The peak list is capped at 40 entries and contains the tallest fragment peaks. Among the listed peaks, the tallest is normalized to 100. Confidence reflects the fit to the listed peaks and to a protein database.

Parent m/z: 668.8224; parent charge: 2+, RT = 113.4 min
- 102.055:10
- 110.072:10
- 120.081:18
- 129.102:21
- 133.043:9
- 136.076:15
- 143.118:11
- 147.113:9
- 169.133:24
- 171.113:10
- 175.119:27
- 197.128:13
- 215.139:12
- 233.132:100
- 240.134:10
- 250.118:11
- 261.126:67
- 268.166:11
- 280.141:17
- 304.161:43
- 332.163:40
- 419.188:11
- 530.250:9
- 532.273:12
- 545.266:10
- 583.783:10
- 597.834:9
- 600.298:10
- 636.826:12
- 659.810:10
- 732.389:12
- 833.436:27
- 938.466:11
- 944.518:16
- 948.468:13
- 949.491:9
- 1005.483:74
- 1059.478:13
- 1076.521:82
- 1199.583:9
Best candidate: M(ox)LAGDTSILDER (99%)
Elemental formula: C54H93N15O22S; Theoretical neutral mass: 1335.6340 Da; Mass error: -2.8 ppm
Assigned peaks:
233.132,a2
1076.521,y10
1005.483,y9
261.126,b2
304.161,y2
332.163,b3
833.436,y7
175.119,y1
948.468,y8
197.128,b2-CH4SO
732.389,y6
532.273,y4
636.826,parent-CH4SO++
419.188,y3
268.166,b3-CH4SO
102.055,imm E
530.250,y10-NH3++

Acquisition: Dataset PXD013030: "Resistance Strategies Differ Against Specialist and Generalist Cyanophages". Conditions of this sample: organism: Synechococcus; treatment: cyanophage infection. Protease for the digest: trypsin. Precursors were fragmented using HCD; instrument: Q Exactive.